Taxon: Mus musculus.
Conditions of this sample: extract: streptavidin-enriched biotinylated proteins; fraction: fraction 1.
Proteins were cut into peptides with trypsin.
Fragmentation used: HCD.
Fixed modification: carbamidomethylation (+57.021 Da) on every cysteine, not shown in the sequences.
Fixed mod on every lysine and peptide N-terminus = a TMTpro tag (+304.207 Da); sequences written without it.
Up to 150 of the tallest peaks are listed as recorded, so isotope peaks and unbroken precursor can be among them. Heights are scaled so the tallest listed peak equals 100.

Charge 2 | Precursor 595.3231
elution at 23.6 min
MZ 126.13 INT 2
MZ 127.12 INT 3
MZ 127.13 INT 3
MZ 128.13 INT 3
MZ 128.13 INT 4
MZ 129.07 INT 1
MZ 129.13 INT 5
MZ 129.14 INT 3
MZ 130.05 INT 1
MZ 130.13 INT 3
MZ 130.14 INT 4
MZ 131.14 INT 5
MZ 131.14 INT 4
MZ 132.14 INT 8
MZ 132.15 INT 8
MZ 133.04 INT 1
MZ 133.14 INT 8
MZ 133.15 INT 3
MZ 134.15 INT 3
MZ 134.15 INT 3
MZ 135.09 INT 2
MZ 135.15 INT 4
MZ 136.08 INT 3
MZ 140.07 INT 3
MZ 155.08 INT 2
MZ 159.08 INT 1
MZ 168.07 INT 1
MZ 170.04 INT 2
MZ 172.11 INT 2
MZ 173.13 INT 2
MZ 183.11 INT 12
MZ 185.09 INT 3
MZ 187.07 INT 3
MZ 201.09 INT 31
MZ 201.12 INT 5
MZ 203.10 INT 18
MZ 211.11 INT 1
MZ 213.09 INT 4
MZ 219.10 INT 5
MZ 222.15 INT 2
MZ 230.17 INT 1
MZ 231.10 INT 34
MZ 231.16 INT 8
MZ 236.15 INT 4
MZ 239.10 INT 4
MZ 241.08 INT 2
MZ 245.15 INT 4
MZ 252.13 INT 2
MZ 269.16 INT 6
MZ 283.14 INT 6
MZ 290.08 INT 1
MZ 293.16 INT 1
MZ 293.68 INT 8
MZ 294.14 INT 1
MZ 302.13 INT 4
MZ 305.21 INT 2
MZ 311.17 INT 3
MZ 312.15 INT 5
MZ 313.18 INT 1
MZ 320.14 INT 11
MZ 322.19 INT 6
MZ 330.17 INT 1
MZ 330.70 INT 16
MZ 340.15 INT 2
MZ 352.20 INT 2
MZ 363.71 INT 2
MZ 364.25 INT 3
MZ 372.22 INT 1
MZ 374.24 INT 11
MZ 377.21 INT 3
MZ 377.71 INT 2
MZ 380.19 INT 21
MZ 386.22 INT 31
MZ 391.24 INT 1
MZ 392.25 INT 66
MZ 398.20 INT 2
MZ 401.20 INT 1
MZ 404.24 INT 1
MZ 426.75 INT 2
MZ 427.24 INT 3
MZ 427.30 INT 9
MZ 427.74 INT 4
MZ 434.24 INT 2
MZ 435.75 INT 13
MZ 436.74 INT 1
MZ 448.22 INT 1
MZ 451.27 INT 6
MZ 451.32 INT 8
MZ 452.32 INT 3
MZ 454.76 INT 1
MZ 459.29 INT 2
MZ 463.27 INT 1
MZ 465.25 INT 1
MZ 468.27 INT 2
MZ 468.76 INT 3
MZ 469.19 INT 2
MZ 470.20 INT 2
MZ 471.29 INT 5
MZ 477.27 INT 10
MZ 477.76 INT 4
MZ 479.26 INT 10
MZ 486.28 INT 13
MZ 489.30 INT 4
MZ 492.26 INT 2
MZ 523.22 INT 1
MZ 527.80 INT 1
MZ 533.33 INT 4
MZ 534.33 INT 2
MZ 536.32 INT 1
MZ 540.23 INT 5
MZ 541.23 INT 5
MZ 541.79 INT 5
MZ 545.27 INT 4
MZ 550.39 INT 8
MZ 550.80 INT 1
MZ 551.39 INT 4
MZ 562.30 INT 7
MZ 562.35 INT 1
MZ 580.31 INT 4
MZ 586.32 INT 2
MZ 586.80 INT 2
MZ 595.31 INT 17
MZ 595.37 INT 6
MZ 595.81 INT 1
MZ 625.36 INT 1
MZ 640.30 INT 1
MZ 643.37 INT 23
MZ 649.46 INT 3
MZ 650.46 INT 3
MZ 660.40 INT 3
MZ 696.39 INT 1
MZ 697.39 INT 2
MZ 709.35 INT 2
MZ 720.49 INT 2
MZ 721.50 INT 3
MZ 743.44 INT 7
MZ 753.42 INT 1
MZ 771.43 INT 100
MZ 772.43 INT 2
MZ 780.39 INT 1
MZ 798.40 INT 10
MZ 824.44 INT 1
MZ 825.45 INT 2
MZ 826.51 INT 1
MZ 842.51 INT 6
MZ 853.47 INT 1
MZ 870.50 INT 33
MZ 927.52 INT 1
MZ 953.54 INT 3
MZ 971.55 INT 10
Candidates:
1) SPPGQVTEA - 99%
Mods: only the fixed ones; Precursor error: +0.5 ppm; Intensity explained: 60%; Bond coverage: 6 of 8; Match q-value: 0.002; Source protein: Aldo-keto reductase family 1 member B1 (Akr1b1, P45376); Position in protein: 23-31; Taxon: Mus musculus; Observed mass: 1188.632 Da; Order taken from the database: P3-G4, E8-A9
Labelled peaks: 126.13: reporter ion; 127.12: reporter ion; 127.13: reporter ion; 128.13: reporter ion; 128.13: reporter ion; 129.13: reporter ion; 129.14: reporter ion; 130.13: reporter ion; 130.14: reporter ion; 131.14: reporter ion; 131.14: reporter ion; 132.14: reporter ion; 132.15: reporter ion; 133.14: reporter ion; 133.15: reporter ion; 134.15: reporter ion; 134.15: reporter ion; 135.15: reporter ion; 155.08: int PG; 173.13: int VT-28; 183.11: int VT-18; 201.09: y2-18; 201.12: int VT; 203.10: int TE-28; 213.09: int TE-18; 219.10: y2; 231.10: int TE; 252.13: int PPG; 283.14: int PGQ; 302.13: y3-18; 305.21: tag ion; 312.15: int VTE-18; 320.14: y3; 330.17: int VTE; 364.25: a1; 380.19: int PPGQ; 392.25: b1; 401.20: y4-18; 471.29: b2-18; 479.26: int PPGQV; 489.30: b2; 580.31: int PPGQVT; 586.32: precursor-18^2; 625.36: b4-18; 643.37: b4; 743.44: a5; 753.42: b5-18; 771.43: b5; 772.43: b5 M+1; 780.39: y8-18; 798.40: y8; 842.51: a6; 853.47: b6-17; 870.50: b6; 953.54: b7-18; 971.55: b7